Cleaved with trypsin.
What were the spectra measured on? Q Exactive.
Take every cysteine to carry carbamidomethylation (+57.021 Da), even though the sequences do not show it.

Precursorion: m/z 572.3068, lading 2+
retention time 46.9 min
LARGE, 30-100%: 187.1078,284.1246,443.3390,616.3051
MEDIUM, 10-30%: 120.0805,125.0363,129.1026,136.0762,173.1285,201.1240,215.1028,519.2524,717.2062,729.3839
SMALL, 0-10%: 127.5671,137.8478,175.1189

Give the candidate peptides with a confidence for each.
1) DVSLLPTENR	99%

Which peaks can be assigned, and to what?
175.1189	y(1)
519.2524	y(4)
616.3051	y(5)
729.3839	y(6)
215.1028	b(2)
284.1246	b(3)-H2O
187.1078	a(2)
173.1285	int. SL-CO
201.1240	int. SL

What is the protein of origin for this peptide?
DUF4468 domain-containing protein (HMPREF9195_01482, A0AA87TES8, Treponema medium), residues 92 to 101.

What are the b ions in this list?
b2.

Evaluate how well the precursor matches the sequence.
Against the calculated m/z of 572.3039, the error is +5.2 ppm.